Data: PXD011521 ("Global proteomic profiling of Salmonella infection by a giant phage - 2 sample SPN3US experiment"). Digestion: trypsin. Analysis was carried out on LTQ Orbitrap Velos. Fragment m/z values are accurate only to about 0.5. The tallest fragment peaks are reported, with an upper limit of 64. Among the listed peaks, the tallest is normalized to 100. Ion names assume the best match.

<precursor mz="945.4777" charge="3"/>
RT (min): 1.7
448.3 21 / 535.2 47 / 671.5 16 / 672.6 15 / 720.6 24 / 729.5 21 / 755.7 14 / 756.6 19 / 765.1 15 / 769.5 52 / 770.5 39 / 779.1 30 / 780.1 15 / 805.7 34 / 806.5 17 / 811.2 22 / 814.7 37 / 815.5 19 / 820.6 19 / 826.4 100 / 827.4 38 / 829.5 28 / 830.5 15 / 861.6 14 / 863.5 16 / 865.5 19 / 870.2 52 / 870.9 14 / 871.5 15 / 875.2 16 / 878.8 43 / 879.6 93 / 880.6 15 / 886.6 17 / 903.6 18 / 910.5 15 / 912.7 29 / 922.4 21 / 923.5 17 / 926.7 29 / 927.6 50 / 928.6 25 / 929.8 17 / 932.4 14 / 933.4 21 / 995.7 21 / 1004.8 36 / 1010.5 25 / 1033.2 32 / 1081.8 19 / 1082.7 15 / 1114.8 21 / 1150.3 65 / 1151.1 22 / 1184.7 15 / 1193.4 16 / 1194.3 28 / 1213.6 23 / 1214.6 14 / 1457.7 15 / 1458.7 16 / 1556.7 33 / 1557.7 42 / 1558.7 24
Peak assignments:
448.3 y3 +WDK
535.2 y4 +S
769.5 y6 +YA
826.4 y7 +G
1010.5 y9 +AL
811.2 y15 2+
875.2 y16 2+ +Q
671.5 b6
829.5 b8 +GT
1213.6 b11 +QQQ
912.7 b17 2+
1004.8 b19 2+ +AL
1033.2 b20 2+ +G
1114.8 b21 2+ +Y
1150.3 b22 2+ +A
922.4 y8-NH3
903.6 b17-H2O 2+
995.7 b19-H2O 2+
1184.7 b23-H2O 2+
827.4 y7 M+1
830.5 b8 M+1
1214.6 b11 M+1
Top hit: DVLETLGTQQQPSDVLVALGYASWDK picked at isotope +1
Estimated confidence: low
Other possibilities: DVLETLGTEQQPSDVLVALGYASWDK - very low
Precursor neutral mass: 2833.411 Da (M+1 peak)